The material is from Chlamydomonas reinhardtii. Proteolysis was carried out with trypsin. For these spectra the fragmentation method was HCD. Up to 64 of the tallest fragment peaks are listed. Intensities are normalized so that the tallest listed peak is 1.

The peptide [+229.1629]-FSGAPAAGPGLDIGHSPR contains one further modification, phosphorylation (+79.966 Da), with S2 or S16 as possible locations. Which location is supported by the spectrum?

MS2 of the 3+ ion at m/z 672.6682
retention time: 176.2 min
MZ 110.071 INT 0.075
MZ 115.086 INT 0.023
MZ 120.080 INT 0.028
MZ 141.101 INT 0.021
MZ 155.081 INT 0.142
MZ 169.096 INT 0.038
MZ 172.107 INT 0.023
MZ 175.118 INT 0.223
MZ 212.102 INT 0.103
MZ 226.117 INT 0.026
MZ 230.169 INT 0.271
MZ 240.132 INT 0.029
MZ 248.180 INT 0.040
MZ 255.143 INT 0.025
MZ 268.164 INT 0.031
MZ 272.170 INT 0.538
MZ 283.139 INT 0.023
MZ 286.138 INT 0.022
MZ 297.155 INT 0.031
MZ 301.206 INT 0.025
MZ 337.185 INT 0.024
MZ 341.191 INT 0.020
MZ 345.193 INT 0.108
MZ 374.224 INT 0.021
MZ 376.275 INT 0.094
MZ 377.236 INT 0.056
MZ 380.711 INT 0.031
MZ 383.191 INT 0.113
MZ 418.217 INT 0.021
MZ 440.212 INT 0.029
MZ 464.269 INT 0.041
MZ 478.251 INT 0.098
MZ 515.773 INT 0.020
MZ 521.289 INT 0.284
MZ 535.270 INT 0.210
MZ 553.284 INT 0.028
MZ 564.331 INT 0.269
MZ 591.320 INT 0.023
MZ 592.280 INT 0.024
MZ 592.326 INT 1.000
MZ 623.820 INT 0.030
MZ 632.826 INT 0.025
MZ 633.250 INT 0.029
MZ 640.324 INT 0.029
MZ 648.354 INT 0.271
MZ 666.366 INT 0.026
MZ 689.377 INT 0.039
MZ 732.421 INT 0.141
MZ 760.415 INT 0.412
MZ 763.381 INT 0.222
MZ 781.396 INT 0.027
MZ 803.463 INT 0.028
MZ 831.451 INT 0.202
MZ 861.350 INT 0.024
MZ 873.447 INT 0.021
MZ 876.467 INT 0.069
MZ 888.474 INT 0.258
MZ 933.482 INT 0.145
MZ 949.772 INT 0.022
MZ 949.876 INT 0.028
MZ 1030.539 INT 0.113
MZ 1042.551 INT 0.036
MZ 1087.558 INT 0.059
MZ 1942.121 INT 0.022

b(3) at 521.289, b(4) at 592.326 and b(6) at 760.415: consistent with S16, not with S2. It sits on S16: [+229.1629]-FSGAPAAGPGLDIGHS[+79.9663]PR.

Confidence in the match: 0.99
Peak annotations: y(1) 175.118; y(2) 272.170; y(5) 633.250; y(7) 861.350; b(1) 377.236; b(2) 464.269; b(3) 521.289; b(4) 592.326; b(5) 689.377; b(6) 760.415; b(7) 831.451; b(8) 888.474; b(10) 1042.551; y(2)-NH3 255.143; y(3)-H3PO4 341.191; y(4)-H3PO4 478.251; y(5)-H3PO4 535.270; y(6)-H3PO4 648.354; y(7)-H3PO4 763.381; y(8)-H3PO4 876.467; y(9)-H3PO4 933.482; y(10)-H3PO4 1030.539; y(10)-H3PO4++ 515.773; y(11)-H3PO4 1087.558; a(4) 564.331; a(6) 732.421; a(7) 803.463; int. AP-CO 141.101; int. GP 155.081; int. AP 169.096; int. GPG 212.102; int. GAP 226.117; int. APA 240.132; int. PGL 268.164; int. AGPG 283.139; int. GLD 286.138; int. GAPA 297.155; int. PGLD 383.191; immonium H 110.071; immonium F 120.080; cleaved tag 230.169